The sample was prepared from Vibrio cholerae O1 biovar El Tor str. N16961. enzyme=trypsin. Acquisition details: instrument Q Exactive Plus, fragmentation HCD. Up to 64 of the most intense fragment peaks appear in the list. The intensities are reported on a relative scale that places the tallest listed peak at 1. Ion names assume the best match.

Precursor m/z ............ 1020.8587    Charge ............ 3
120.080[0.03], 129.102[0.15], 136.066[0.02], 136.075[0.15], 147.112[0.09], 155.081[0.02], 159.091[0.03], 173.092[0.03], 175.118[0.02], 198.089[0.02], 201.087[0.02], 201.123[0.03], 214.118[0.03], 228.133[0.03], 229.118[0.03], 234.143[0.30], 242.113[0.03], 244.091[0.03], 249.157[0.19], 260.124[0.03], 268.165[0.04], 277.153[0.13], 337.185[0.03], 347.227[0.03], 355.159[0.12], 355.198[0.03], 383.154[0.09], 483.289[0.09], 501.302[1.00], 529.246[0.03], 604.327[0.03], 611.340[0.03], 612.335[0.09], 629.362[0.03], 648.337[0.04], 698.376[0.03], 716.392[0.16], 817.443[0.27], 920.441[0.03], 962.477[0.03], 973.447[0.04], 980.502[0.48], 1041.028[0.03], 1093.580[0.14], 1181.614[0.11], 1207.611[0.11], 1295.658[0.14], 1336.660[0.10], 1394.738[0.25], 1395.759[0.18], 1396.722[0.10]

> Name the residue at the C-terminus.
K, lysine.

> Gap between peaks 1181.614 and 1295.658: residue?
Difference 114.044, in line with asparagine (N) (residue mass 114.043).

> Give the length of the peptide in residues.
Peptide length = 28 residues.

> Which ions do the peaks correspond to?
129.102 y1-H2O | 136.075 imm Y | 147.112 y1 | 155.081 int PG | 173.092 int AT | 201.087 int AE | 201.123 int IS | 214.118 int VN | 228.133 int NL | 229.118 int VE | 234.143 y2 | 242.113 int SAT-H2O | 244.091 int EN | 249.157 a2 | 260.124 int SAT | 268.165 int PGI | 277.153 b2 | 347.227 y3 | 355.198 int PGIS | 483.289 y5-H2O | 501.302 y5 | 604.327 b5 | 611.340 y6-H2O | 612.335 y6-NH3 | 629.362 y6 | 648.337 b11²⁺ | 698.376 y7-H2O | 716.392 y7 | 817.443 b7 | 962.477 y9-H2O | 980.502 y9 | 1041.028 b19²⁺ | 1093.580 y10 | 1181.614 b10 | 1207.611 y11 | 1295.658 b11 | 1336.660 y12 | 1394.738 b12

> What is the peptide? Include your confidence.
{"YIVEVVNHNLNVSATAENLYTSQPGISK": 0.99}

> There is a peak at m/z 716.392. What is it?
That's y7 at m/z 716.392, in other words the last 7 residues (SQPGISK), charge 1+.

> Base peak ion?
m/z 501.302 is identified as y5, representing the last 5 residues (PGISK), charge 1+.